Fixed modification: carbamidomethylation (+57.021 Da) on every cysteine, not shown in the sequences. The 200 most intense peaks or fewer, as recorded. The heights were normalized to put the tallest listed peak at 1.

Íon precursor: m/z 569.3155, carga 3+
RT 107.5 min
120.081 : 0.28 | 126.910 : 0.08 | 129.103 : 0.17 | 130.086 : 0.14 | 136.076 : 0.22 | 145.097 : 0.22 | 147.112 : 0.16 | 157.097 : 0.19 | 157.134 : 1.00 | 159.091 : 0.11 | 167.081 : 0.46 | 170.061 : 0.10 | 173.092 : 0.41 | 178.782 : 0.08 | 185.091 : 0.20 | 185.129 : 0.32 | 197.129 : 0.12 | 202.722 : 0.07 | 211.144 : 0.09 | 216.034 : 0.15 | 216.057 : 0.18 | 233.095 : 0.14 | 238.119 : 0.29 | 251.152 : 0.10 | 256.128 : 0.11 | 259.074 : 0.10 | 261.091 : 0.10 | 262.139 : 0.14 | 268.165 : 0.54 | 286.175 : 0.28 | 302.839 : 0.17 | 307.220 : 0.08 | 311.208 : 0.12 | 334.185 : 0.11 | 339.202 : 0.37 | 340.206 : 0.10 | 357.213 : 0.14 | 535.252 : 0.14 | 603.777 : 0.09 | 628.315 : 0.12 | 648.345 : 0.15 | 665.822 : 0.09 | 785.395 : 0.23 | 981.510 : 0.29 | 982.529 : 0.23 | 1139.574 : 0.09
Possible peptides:
#1 AITAIPSAPVHLCLDK - 0.99
Modifications: only the fixed ones | Chemical formula: C76H128N20O22S | Matched intensity: 71% | Cleavages seen: 10 of 15 | Source protein: 6-phosphogluconolactonase (pgl, B4ESU1) | Protein positions: 75-90 | Organism: Proteus mirabilis | Neutral mass: 1704.925 Da
Interpreted peaks:
mz,ion
157.13,a2
268.17,b3-H2O
167.08,int PS-H2O
173.09,int TA
339.20,b4-H2O
185.13,b2
238.12,int PSA-H2O
981.51,y8
286.18,b3
785.40,y6
145.10,int TA-CO
185.09,int PS
157.10,int PS-CO
129.10,y1-H2O
147.11,y1
648.35,y5
130.09,y1-NH3
357.21,b4
535.25,y4
262.14,y2
197.13,int PV
334.19,int PVH
256.13,int PSA
340.21,b4-H2O 13C
1139.57,y10
211.14,int IP

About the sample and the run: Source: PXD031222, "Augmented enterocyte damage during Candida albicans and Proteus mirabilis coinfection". Species in the dataset: Candida albicans and Proteus mirabilis HI4320. Sample details: strain: HI4320; medium: KBM cell culture medium; treatment: none (unconditioned medium); time: 5 h. Protease for the digest: trypsin. Analysis was carried out on Q Exactive HF.